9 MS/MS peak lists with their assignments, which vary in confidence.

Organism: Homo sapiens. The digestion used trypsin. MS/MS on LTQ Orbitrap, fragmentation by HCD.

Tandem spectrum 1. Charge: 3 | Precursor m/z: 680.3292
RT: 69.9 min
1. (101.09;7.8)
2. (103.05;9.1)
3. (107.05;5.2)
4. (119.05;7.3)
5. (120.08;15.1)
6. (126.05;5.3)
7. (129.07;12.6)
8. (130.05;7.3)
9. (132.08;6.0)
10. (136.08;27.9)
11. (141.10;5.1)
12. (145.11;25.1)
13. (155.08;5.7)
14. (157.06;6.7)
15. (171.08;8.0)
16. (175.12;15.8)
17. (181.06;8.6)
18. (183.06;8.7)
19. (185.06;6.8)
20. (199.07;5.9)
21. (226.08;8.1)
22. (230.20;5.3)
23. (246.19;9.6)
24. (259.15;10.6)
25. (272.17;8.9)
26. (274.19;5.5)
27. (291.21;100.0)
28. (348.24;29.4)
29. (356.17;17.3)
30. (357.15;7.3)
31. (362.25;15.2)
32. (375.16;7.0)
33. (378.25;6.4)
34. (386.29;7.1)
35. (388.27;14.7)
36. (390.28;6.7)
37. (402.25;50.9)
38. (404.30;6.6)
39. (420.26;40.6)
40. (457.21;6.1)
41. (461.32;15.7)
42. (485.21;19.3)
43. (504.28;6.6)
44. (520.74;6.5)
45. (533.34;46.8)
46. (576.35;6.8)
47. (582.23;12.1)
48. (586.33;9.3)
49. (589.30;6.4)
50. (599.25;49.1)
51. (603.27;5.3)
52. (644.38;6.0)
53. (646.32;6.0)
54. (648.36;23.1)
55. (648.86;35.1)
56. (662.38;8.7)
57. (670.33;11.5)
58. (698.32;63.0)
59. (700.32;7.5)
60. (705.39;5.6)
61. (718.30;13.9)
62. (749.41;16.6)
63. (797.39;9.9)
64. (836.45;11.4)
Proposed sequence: [+144.1021]-D[-18.0106]NENVVNEYSSELEK[+144.1021]
ID confidence: strong, 85%
Other candidates: [+144.1021]-DNE[-18.0106]NVVNEYSSELEK[+144.1021], very weak, 5%
Chemical formula: C81[13C]6H135N21[15N]2O33; Calculated monoisotopic mass: 2037.9735 Da; Precursor mass error: -3.8 ppm; Protein match: Fibrinogen beta chain (FGB, P02675); Residues whose order the peaks leave open: D1-N2, N7-Y9
Assignments for the first candidate:
y1	291.21
y2	420.26
y3	533.34
y4	662.38
y5	749.41
y6	836.45
b2	356.17
b3	485.21
b4	599.25
b5	698.32
b6	797.39
y1-NH3	274.19
y2-H2O	402.25
y4-H2O	644.38
b4-NH3	582.23
a3	457.21
a5	670.33
Y immonium	136.08
tag ion	145.11

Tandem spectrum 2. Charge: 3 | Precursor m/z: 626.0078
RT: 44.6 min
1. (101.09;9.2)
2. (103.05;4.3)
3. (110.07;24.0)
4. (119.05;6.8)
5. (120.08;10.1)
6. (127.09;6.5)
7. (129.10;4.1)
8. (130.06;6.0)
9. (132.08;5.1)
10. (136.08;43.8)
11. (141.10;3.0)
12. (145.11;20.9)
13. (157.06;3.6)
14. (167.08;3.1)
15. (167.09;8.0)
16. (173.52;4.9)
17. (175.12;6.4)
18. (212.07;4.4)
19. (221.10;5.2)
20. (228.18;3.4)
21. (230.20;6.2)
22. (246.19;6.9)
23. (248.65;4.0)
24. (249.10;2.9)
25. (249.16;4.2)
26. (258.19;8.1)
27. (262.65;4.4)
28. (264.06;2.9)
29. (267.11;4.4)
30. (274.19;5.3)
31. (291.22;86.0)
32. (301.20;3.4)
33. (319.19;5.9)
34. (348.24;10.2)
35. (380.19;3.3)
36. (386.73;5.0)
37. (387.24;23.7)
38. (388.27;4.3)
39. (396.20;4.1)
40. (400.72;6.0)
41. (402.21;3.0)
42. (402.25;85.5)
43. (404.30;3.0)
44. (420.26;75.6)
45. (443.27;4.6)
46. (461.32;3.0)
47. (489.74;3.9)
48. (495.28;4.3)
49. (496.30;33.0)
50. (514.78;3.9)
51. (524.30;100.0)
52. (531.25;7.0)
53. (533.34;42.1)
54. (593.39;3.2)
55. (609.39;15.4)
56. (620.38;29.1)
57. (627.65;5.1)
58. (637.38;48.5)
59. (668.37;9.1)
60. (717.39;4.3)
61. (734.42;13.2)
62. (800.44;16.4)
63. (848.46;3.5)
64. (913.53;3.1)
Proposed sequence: [+144.1021]-LEHLYLN[+0.9840]NNSIEK[+144.1021]
ID confidence: strong, 90%
Other candidates: none
Chemical formula: C78[13C]6H134N20[15N]2O26; Calculated monoisotopic mass: 1874.9982 Da; Precursor mass error: +1.8 ppm; Protein match: Prolargin (PRELP, P51888); Residues whose order the peaks leave open: none
Assignments:
y1	291.22
y2	420.26
y3	533.34
y4	620.38
y5	734.42
y6	848.46
b1	258.19
b2	387.24
b3	524.30
b3++	262.65
b4	637.38
b4++	319.19
b5	800.44
b5++	400.72
b6	913.53
b7++	514.78
y1-NH3	274.19
y2-H2O	402.25
y5-NH3	717.39
a1	230.20
a3	496.30
a4	609.39
EH-H2O internal	249.10
EH internal	267.11
EHL internal	380.19
H immonium	110.07
Y immonium	136.08
tag ion	145.11

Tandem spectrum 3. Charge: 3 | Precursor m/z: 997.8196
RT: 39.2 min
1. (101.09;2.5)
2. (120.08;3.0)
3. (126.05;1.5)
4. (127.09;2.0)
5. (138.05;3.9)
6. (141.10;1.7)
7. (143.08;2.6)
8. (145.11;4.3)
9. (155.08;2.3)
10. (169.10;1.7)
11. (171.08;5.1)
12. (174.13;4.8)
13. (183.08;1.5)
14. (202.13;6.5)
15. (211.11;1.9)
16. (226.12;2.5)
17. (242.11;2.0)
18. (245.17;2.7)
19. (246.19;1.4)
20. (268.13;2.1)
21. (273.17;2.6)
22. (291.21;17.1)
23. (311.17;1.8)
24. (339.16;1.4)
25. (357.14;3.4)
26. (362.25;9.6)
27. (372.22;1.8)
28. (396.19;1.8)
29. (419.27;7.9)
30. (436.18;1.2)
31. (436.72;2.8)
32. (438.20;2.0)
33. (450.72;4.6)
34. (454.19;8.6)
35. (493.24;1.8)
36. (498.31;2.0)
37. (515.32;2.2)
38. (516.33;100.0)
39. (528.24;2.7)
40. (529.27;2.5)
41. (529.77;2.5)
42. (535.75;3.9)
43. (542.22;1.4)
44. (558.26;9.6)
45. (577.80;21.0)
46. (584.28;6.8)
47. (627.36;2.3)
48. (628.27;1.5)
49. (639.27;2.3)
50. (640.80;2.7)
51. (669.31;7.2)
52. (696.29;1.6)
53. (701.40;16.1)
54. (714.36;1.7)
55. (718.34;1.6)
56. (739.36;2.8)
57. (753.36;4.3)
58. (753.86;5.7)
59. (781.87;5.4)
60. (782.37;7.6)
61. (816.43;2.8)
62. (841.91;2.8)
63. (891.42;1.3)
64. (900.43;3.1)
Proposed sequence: [+144.1021]-GAP[+15.9949]GDRGEP[+15.9949]GPP[+15.9949]GPAGFAGPP[+15.9949]GADGQPGAK[+144.1021]
ID confidence: moderate, 70%
Other candidates: none
Assignments:
y1	291.21
y2	362.25
y3	419.27
y4	516.33
y6	701.40
y7	816.43
y10++	529.27
y11++	577.80
b1	202.13
b2	273.17
b5	558.26
b6	714.36
b8	900.43
b8++	450.72
b10++	535.75
b11++	584.28
b12++	640.80
b13++	669.31
b15++	753.36
b16++	781.87
y4-H2O	498.31
y5-NH3	627.36
a1	174.13
a2	245.17
GP-CO internal	127.09
PA-CO internal	141.10
P[+15.9949]G-CO internal	143.08
GP internal	155.08
PA internal	169.10
P[+15.9949]G internal	171.08
PP[+15.9949] internal	211.11
QP internal	226.12
AP[+15.9949]G internal	242.11
P[+15.9949]GP internal	268.13
P[+15.9949]GPA internal	339.16
AP[+15.9949]GD internal	357.14
P[+15.9949]GPAG internal	396.19
P[+15.9949]GPP[+15.9949]G internal	438.20
PP[+15.9949]GAD internal	454.19
PP[+15.9949]GPAG internal	493.24
P[+15.9949]GADGQ internal	542.22
P[+15.9949]GDRGE internal	628.27
F immonium	120.08
tag ion	145.11
y10++ M+1	529.77
b15++ M+1	753.86
b16++ M+1	782.37

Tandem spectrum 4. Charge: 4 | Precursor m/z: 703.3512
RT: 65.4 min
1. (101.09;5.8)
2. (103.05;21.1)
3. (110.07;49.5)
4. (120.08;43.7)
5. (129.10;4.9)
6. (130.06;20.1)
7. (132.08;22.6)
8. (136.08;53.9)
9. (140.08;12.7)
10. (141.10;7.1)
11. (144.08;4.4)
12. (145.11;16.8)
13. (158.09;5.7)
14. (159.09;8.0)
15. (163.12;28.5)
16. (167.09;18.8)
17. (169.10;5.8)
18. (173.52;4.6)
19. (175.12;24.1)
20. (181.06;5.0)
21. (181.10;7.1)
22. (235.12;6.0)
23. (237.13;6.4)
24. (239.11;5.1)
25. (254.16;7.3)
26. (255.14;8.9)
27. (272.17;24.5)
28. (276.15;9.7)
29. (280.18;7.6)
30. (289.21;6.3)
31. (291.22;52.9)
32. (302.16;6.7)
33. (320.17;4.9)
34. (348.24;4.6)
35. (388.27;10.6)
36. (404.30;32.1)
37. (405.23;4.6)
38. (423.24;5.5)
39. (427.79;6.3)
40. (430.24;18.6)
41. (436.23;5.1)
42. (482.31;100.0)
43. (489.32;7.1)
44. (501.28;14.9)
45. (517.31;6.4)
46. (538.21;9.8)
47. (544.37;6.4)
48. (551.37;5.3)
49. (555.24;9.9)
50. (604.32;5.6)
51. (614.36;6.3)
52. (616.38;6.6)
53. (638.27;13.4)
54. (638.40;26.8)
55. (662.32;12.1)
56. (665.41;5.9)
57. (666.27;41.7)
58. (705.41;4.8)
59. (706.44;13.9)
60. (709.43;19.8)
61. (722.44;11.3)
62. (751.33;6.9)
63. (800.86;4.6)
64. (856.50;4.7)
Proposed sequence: [+144.1021]-C[+57.0215]SYQ[-17.0265]PTMEGVHTVHVTFAGVPIPR
ID confidence: weak, 40%
Other candidates: none
Assignments:
y1	175.12
y2	272.17
y4	482.31
y6	638.40
y7	709.43
y8	856.50
b3	555.24
b4	666.27
y1-NH3	158.09
y2-H2O	254.16
y2-NH3	255.14
a4	638.27
VH internal	237.13
HT internal	239.11
H immonium	110.07
F immonium	120.08
Y immonium	136.08
tag ion	145.11

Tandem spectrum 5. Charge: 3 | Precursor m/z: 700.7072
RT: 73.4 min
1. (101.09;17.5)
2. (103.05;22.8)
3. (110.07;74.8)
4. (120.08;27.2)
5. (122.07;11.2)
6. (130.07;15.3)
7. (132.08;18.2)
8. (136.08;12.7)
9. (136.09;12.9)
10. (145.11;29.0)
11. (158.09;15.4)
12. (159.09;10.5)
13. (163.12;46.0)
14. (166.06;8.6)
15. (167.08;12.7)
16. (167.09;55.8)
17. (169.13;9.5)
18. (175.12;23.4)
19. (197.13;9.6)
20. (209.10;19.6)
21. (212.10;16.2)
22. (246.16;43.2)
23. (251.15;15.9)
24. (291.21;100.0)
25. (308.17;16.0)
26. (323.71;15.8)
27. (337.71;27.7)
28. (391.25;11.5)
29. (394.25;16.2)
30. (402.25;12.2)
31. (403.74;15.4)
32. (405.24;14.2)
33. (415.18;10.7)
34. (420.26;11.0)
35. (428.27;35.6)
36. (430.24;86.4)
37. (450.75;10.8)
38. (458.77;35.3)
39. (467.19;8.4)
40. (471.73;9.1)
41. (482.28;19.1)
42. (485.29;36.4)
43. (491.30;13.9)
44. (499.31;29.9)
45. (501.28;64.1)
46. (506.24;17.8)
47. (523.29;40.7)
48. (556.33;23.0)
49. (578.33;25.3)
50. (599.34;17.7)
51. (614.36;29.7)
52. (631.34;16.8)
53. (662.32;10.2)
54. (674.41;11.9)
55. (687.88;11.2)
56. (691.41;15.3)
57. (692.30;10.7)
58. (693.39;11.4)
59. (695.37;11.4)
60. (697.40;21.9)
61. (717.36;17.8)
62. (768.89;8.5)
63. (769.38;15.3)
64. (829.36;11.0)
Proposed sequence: [+144.1021]-K[+144.1021]QELEEILHE[+57.0215]MEAR
ID confidence: weak, 60%
Other candidates: [+144.1021]-K[+144.1021]QELEEILH[+57.0215]EMEAR, very weak, 10%
Assignments for the first candidate:
y1	175.12
y2	246.16
y4	506.24
y5	692.30
y6	829.36
y6++	415.18
y7++	471.73
b3	674.41
b3++	337.71
b4++	394.25
b5++	458.77
b6++	523.29
y1-NH3	158.09
H immonium	110.07
tag ion	145.11

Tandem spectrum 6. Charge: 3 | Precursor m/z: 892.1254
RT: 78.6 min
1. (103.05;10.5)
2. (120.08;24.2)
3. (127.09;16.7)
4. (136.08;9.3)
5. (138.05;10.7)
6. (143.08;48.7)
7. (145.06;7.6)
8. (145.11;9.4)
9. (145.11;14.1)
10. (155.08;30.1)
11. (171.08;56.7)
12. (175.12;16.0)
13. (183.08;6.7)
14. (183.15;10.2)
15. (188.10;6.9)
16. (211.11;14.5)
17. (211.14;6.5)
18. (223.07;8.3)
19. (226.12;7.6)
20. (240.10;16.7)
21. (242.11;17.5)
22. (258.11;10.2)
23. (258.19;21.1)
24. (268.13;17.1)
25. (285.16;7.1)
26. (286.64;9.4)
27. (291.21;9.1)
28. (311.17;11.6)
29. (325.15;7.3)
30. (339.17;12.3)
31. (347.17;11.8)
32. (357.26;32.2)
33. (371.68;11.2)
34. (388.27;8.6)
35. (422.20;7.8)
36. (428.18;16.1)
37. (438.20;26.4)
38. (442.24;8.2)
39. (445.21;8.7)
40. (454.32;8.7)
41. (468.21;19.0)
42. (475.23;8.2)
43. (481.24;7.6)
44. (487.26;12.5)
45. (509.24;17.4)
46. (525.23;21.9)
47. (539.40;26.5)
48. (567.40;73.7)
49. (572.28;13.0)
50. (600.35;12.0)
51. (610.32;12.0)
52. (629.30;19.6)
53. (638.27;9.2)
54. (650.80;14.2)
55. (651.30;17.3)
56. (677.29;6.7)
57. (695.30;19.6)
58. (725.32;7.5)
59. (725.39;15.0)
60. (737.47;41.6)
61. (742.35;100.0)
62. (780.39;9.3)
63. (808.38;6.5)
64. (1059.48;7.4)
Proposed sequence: [+144.1021]-IVPLP[+15.9949]GPP[+15.9949]GAEGLPGSP[+15.9949]GFP[+15.9949]GPQGDR
ID confidence: weak, 60%
Other candidates: [+144.1021]-IVPLP[+15.9949]GPP[+15.9949]GAEGLP[+15.9949]GSPGFP[+15.9949]GPQGDR, very weak, 5%
Assignments for the first candidate:
y1	175.12
y3	347.17
y4	475.23
y5	572.28
y5++	286.64
y6	629.30
y7	742.35
y7++	371.68
y8++	445.21
y10	1059.48
y13++	650.80
b1	258.19
b2	357.26
b3	454.32
b4	567.40
b6	737.47
y7-NH3	725.32
a4	539.40
GAE-H2O internal	240.10
P[+15.9949]GA internal	242.11
GAE internal	258.11
P[+15.9949]GP internal	268.13
GPP[+15.9949]G internal	325.15
PP[+15.9949]GA internal	339.17
P[+15.9949]GAEG internal	428.18
P[+15.9949]GPP[+15.9949]G internal	438.20
PP[+15.9949]GAE internal	468.21
P[+15.9949]GPP[+15.9949]GA internal	509.24
PP[+15.9949]GAEG internal	525.23
F immonium	120.08
y13++ M+1	651.30

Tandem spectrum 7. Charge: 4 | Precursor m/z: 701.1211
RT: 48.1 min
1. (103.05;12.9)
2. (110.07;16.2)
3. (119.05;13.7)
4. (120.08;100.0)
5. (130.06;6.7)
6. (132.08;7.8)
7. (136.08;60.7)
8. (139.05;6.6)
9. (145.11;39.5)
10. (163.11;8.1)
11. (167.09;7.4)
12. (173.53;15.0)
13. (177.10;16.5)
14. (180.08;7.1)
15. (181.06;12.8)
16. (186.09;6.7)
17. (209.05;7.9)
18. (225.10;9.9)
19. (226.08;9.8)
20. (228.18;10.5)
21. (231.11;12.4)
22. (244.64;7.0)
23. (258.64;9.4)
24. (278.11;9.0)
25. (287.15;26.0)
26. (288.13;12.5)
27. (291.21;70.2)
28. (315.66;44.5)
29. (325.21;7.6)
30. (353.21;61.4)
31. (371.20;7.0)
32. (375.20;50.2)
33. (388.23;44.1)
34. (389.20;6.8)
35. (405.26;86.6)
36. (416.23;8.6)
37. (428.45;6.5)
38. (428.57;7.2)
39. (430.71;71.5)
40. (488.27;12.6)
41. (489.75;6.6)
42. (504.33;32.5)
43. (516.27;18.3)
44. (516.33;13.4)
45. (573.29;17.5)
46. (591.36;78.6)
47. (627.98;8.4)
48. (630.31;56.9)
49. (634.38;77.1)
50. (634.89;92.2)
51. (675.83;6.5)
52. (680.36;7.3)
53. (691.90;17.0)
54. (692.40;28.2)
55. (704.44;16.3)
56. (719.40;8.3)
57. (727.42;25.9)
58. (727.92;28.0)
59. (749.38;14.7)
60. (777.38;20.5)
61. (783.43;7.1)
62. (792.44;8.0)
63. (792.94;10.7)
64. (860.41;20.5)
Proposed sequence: [+144.1021]-AHYGGFTVQNEAN[+0.9840]K[+144.1021]YQISVNK[+144.1021]
ID confidence: strong, 95%
Other candidates: none
Chemical formula: C117[13C]9H193N32[15N]3O37; Calculated monoisotopic mass: 2800.4510 Da; Precursor mass error: +1.5 ppm; Protein match: Fibrinogen beta chain (FGB, P02675); Residues whose order the peaks leave open: A1-H2, T7-E11, K14-Q16
Assignments:
y1	291.21
y2	405.26
y3	504.33
y4	591.36
y5	704.44
y8++	634.38
y9++	691.90
y10++	727.42
b2	353.21
b3	516.27
b3++	258.64
b4	573.29
b4++	287.15
b5	630.31
b5++	315.66
b6	777.38
b6++	389.20
y2-NH3	388.23
b7-H2O	860.41
b7-H2O++	430.71
a2	325.21
a3	488.27
a6	749.38
YGG internal	278.11
H immonium	110.07
F immonium	120.08
Y immonium	136.08
tag ion	145.11
y8++ M+1	634.89
y9++ M+1	692.40
y10++ M+1	727.92

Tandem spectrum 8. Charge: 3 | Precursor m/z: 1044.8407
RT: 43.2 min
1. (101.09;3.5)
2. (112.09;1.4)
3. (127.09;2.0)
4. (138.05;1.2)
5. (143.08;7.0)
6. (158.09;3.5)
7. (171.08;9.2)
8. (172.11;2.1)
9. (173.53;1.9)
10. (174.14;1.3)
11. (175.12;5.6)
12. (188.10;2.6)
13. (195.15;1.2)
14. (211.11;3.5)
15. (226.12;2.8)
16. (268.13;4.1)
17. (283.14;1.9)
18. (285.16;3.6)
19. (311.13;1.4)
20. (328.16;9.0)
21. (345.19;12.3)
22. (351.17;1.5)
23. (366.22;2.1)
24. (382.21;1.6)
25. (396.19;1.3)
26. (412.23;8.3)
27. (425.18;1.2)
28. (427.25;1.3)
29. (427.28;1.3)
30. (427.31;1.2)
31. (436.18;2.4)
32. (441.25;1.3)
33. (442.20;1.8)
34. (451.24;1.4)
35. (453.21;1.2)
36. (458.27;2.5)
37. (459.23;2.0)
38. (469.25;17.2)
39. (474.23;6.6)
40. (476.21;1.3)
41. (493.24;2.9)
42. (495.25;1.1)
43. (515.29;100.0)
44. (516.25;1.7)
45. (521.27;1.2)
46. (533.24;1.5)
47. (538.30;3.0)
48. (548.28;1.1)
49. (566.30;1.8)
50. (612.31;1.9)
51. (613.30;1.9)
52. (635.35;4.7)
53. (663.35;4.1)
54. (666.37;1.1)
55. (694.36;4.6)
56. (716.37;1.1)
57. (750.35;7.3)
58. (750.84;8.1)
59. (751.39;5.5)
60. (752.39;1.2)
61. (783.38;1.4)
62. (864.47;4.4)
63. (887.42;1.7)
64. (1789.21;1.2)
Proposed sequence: [+144.1021]-GPP[+15.9949]GPQGLP[+15.9949]GLAGTAGEP[+15.9949]GRDGNP[+15.9949]GSDGLP[+15.9949]GR
ID confidence: weak, 40%
Other candidates: none
Assignments:
y1	175.12
y3	345.19
y4	458.27
y5	515.29
y9	887.42
y15++	750.35
b3	412.23
b4	469.25
b6	694.36
b8	864.47
y1-NH3	158.09
y3-NH3	328.16
y6-H2O	612.31
b4-H2O	451.24
a1	174.14
a6	666.37
P[+15.9949]G-CO internal	143.08
P[+15.9949]G internal	171.08
PP[+15.9949] internal	211.11
PQ internal	226.12
PP[+15.9949]G internal	268.13
GPQ internal	283.14
P[+15.9949]GPQ internal	396.19
P[+15.9949]GRD internal	442.20
P[+15.9949]GPQG internal	453.21
PP[+15.9949]GPQ internal	493.24
P[+15.9949]GPQGL internal	566.30
R-NH3 immonium	112.09
y15++ M+1	750.84

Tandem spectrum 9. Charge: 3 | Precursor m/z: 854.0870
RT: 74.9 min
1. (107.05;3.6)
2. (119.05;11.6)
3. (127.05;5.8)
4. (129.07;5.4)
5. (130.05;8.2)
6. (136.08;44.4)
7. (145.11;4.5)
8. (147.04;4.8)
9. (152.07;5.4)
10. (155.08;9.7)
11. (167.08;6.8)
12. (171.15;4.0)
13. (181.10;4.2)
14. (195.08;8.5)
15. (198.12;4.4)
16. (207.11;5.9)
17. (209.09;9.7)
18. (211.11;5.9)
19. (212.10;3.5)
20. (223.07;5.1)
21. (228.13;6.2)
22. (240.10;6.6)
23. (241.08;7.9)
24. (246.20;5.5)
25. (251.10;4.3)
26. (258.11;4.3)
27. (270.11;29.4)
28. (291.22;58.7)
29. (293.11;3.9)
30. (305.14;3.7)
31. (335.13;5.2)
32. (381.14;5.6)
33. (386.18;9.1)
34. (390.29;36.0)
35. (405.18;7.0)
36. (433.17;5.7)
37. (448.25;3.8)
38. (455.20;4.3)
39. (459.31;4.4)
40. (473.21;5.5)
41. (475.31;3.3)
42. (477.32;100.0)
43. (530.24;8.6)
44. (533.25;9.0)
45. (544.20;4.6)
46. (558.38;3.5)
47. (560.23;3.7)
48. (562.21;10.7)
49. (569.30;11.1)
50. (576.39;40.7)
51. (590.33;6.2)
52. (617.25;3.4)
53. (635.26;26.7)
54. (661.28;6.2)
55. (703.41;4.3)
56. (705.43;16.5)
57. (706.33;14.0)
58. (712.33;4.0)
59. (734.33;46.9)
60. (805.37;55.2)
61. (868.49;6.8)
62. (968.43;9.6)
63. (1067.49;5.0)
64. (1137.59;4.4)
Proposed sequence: [+144.1021]-DGSC[+71.0371]GVAYVVQEPGDYEVSVK[+144.1021]
ID confidence: moderate, 75%
Other candidates: none
Assignments:
y1	291.22
y2	390.29
y3	477.32
y4	576.39
y5	705.43
y6	868.49
y9	1137.59
y9++	569.30
b5	635.26
b6	734.33
b7	805.37
b8	968.43
b9	1067.49
y3-H2O	459.31
y4-H2O	558.38
b3-H2O	386.18
b4-H2O	560.23
b5-H2O	617.25
a6	706.33
PG internal	155.08
VQ internal	228.13
QE-H2O internal	240.10
QE internal	258.11
PGD internal	270.11
YE internal	293.11
PGDY internal	433.17
PGDYE internal	562.21
PGDYEV internal	661.28
Y immonium	136.08